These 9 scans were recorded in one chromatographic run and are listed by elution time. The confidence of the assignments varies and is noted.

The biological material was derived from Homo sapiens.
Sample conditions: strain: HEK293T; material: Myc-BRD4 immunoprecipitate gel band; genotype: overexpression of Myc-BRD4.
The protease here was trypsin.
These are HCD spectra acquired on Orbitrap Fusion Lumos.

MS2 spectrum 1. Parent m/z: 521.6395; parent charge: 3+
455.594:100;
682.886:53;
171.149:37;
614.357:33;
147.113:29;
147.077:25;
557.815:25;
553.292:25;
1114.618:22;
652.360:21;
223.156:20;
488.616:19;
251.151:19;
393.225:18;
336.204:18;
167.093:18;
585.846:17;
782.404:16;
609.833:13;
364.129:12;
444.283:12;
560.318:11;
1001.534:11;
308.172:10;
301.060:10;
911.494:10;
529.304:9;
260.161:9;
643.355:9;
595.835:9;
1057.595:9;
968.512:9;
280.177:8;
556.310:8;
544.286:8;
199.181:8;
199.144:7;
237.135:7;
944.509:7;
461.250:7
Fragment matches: 147.113: y1+ +K, 444.283: y4+ +PSL, 1001.534: y8+, 1114.618: y9+ +I, 557.815: y9++, 614.357: y10++ +I, 682.886: y11++ +H, 455.594: y11+++, 488.616: y12+++ +V, 199.144: b2+ +VV, 336.204: b3+ +H, 560.318: b9++, 652.360: b11++ +PS, 643.355: b11-H2O++, 171.149: a2+, 223.156: HI-CO internal, 237.135: VH internal, 251.151: HI internal
Top candidate: VVHIIQSRE(+57.02)PSLK
Match confidence: 50%
Other possibilities: VVH(+57.02)IIQSREPSLK [20%]; something else [30%]

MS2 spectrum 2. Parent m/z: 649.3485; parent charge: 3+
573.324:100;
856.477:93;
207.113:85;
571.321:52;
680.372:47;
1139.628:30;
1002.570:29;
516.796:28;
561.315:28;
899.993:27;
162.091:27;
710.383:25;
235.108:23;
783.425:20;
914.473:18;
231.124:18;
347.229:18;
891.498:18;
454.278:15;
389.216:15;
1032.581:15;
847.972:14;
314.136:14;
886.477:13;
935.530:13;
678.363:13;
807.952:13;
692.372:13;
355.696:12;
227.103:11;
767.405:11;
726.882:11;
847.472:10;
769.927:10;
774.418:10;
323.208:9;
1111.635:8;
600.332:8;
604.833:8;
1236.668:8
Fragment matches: 347.229: y3+ +SIK, 573.324: y5+ +PE, 710.383: y6+ +H, 355.696: y6++, 935.530: y8+ +PK, 1032.581: y9+ +P, 516.796: y9++, 807.952: y14++, 856.477: y15++ +P, 571.321: y15+++, 899.993: y16++ +S, 600.332: y16+++, 235.108: b2+ +FS, 914.473: b8+, 1236.668: b11+ +PPK, 692.372: y6-H2O+, 847.472: y15-H2O++, 847.972: y15-NH3++, 678.363: b12-H2O++, 207.113: a2+, 886.477: a8+, 227.103: PE internal, 314.136: PES internal, 323.208: PPK internal, 454.278: PSLR internal, 680.372: PSLRPE internal
Top candidate: FSPSLRPEPPKHPESIK
Match confidence: 90%
Bonds covered: 8 of 16
From protein: Bromodomain-containing protein 4 (BRD4, O60885)
Protein positions: 1125-1141
Order taken from the database: S4-E8, P10-K11, P13-E14, S15-K17

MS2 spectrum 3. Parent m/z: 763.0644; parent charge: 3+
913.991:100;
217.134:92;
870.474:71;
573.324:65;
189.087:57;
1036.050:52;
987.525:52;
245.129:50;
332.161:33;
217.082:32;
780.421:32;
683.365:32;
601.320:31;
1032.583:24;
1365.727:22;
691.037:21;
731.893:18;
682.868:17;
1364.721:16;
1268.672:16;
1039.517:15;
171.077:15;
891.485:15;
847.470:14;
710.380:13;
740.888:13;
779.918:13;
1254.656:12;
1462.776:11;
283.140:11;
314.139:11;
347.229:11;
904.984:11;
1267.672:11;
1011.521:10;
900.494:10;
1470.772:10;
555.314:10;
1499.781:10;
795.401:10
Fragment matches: 347.229: y3+ +SIK, 573.324: y5+ +PE, 710.380: y6+ +H, 1032.583: y9+ +PPK, 870.474: y15++, 913.991: y16++ +S, 987.525: y17++ +F, 1036.050: y18++ +P, 691.037: y18+++, 217.082: b2+ +SE, 555.314: y5-H2O+, 904.984: y16-H2O++, 189.087: a2+, 217.134: PF-CO internal, 245.129: PF internal, 332.161: PFS internal
Top candidate: SEPFSPS(+27.99)LRPEPPKHPESIK
Match confidence: 35%
Other possibilities: something else [65%]

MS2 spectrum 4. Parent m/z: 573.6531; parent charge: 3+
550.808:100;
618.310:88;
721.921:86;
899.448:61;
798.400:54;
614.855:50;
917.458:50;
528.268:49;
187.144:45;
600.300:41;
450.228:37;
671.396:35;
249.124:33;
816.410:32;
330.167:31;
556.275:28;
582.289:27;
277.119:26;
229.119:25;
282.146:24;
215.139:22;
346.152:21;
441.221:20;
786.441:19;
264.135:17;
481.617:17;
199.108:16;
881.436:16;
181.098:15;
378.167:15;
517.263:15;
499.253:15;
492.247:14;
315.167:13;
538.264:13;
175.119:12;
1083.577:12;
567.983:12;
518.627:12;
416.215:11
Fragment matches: 175.119: y1+ +R, 550.808: y9++, 614.855: y10++ +K, 671.396: y11++ +L, 721.921: y12++ +T, 481.617: y12+++, 786.441: y13++ +E, 277.119: b2+ +FE, 378.167: b3+ +T, 1083.577: y9-NH3+, 249.124: a2+, 567.983: p-NH3+++
Top candidate: FETLKPSTLRELER
Match confidence: 90%
Bonds covered: 6 of 13
Order taken from the database: P6-E13

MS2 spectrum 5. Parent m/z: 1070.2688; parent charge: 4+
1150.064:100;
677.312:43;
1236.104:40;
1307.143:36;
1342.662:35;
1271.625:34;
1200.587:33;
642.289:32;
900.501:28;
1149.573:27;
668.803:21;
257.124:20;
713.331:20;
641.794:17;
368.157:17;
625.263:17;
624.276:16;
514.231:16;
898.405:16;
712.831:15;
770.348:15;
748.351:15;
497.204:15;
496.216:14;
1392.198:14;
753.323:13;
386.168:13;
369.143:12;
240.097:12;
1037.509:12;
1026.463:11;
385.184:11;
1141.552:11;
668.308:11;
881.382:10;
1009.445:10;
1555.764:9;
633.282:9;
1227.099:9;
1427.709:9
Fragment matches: 900.501: y7+, 1037.509: y18++, 1150.064: y20++ +PQ, 1200.587: y21++ +T, 1236.104: y22++ +A, 1271.625: y23++ +A, 1307.143: y24++ +A, 1342.662: y25++ +A, 1392.198: y26++ +V, 1427.709: y27++ +A, 386.168: b3+ +QEQ, 514.231: b4+ +Q, 642.289: b5+ +Q, 770.348: b6+ +Q, 898.405: b7+ +Q, 1026.463: b8+ +Q, 1555.764: y13-NH3+, 1141.552: y20-NH3++, 1227.099: y22-H2O++, 240.097: b2-H2O+, 368.157: b3-H2O+, 369.143: b3-NH3+, 496.216: b4-H2O+, 497.204: b4-NH3+, 624.276: b5-H2O+, 625.263: b5-NH3+, 753.323: b6-NH3+, 881.382: b7-NH3+, 1009.445: b8-NH3+, 257.124: QQ internal, 385.184: QQQ internal
Top candidate: QEQQQQQQQQAAAVAAAATPQAQSSQPQ(+0.98)SMLDQQRELAR
Match confidence: 50%
Other possibilities: QEQQQQQQQQAAAVAAAATPQAQSSQ(+0.98)PQSMLDQQRELAR [10%]; QEQQQQQQQQAAAVAAAATPQAQ(+0.98)SSQPQSMLDQQRELAR [10%]; QEQQQQQQQQAAAVAAAATPQAQSSQPQSMLDQ(+0.98)QRELAR [5%]; something else [25%]

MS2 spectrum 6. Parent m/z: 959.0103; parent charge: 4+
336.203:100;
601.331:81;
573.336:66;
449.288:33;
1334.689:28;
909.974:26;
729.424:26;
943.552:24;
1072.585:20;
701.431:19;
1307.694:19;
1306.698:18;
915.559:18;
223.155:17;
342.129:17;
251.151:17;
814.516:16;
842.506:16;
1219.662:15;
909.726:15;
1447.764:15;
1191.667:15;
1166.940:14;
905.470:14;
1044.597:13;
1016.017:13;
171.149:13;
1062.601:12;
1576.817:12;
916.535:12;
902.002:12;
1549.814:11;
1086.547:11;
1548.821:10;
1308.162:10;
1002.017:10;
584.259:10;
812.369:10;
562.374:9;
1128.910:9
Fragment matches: 601.331: y5+, 729.424: y6+ +K, 842.506: y7+ +L, 943.552: y8+ +T, 1072.585: y9+ +E, 1219.662: y10+ +F, 1334.689: y11+ +D, 1447.764: y12+ +I, 1576.817: y13+ +E, 909.974: y15++ +EI, 1016.017: y17++ +PD, 1128.910: y29+++, 336.203: b3+ +VVH, 449.288: b4+ +I, 562.374: b5+ +I, 1062.601: b9+, 902.002: b16++, 915.559: b8-H2O+, 916.535: b8-NH3+, 1044.597: b9-H2O+, 171.149: a2+, 223.155: HI-CO internal, 251.151: HI internal, 342.129: PDE internal
Top candidate: VVHIIQSREPSLKNSNPDEIEIDFETLKPS(+27.99)TLR
Match confidence: 10%
Other possibilities: VVHIIQSREPSLKNSNPDEIEIDFETLK(+27.99)PSTLR [10%]; VVHIIQSREPSLKNSNPDEIEIDFETLKPST(+27.99)LR [5%]; something else [75%]

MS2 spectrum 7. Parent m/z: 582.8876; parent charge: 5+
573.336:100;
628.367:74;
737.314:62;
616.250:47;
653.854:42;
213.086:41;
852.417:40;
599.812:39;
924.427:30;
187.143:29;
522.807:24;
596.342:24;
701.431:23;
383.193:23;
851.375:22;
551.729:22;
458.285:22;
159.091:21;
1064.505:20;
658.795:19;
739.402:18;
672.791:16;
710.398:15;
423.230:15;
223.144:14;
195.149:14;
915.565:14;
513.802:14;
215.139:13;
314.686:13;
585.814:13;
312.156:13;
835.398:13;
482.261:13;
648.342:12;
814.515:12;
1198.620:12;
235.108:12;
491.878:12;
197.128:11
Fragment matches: 573.336: y5+, 701.431: y6+ +K, 814.515: y7+ +L, 915.565: y8+ +T, 458.285: y8++, 522.807: y9++ +E, 596.342: y10++ +F, 653.854: y11++ +D, 710.398: y12++ +I, 513.802: y9-H2O++, 852.417: b8-H2O+, 551.729: b10-H2O++, 616.250: b11-H2O++, 672.791: b12-H2O++, 737.314: b13-H2O++, 851.375: b15-H2O++, 187.143: TL-CO internal, 197.128: TL-H2O internal, 215.139: TL internal
Top candidate: EPSLKNSNPDEIEIDFETLKPSTLR with a calcium ion in place of two protons (+37.947 Da) (unlocalised)
Match confidence: 40%
Other possibilities: something else [60%]

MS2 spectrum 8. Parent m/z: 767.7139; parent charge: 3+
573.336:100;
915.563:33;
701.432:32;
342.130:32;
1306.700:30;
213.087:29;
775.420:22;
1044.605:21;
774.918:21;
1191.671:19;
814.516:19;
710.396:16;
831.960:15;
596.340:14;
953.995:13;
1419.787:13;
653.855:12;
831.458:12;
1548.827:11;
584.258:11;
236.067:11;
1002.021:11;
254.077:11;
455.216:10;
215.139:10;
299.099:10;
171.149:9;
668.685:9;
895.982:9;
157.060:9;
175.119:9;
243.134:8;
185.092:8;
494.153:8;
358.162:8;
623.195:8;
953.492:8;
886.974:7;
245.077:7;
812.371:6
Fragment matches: 175.119: y1+ +R, 573.336: y5+, 701.432: y6+ +K, 814.516: y7+ +L, 915.563: y8+ +T, 1044.605: y9+ +E, 1191.671: y10+ +F, 596.340: y10++, 1306.700: y11+ +D, 653.855: y11++, 1419.787: y12+ +I, 710.396: y12++, 1548.827: y13+ +E, 774.918: y13++, 831.458: y14++ +I, 895.982: y15++ +E, 953.492: y16++ +D, 1002.021: y17++ +P, 299.099: b3+ +N(-17.03)SN, 886.974: y15-H2O++, 494.153: b5-NH3+, 623.195: b6-NH3+, 157.060: a2+, 185.092: PS internal, 213.087: PD internal, 215.139: TL internal, 243.134: EI internal, 245.077: DE internal, 342.130: PDE internal, 358.162: DEI internal, 455.216: PDEI internal, 584.258: PDEIE internal, 775.420: y13++ iso1, 831.960: y14++ iso1, 953.995: y16++ iso1
Top candidate: N(-17.03)SNPDEIEIDFETLKPSTLR
Match confidence: 35%
Other possibilities: NSN(-17.03)PDEIEIDFETLKPSTLR [35%]; something else [30%]

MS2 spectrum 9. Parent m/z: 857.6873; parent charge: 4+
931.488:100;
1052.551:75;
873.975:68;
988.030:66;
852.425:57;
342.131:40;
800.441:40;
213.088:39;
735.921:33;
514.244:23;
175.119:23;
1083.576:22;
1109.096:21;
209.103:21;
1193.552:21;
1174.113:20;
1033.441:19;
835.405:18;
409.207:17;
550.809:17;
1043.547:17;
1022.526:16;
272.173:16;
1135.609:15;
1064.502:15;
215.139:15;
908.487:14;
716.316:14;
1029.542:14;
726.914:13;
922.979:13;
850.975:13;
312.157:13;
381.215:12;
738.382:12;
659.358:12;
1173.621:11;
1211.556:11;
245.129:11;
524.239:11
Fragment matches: 175.119: y1+ +R, 550.809: y9++, 735.921: y12++ +T(+27.99)LK, 800.441: y13++ +E, 873.975: y14++ +F, 931.488: y15++ +D, 988.030: y16++ +I, 1052.551: y17++ +E, 1109.096: y18++ +I, 1173.621: y19++ +E, 1211.556: b11+, 1083.576: y9-NH3+, 726.914: y12-H2O++, 922.979: y15-NH3++, 1043.547: y17-H2O++, 409.207: b4-H2O+, 738.382: b7-H2O+, 852.425: b8-H2O+, 1064.502: b10-H2O+, 1193.552: b11-H2O+, 213.088: PD internal, 215.139: TL internal, 342.131: PDE internal, 1174.113: y19++ iso1
Top candidate: EPSLKNSNPDEIEIDFET(+27.99)LKPSTLRELER
Match confidence: 20%
Other possibilities: EPSLKNSNPDEIEIDFETLK(+27.99)PSTLRELER [20%]; something else [60%]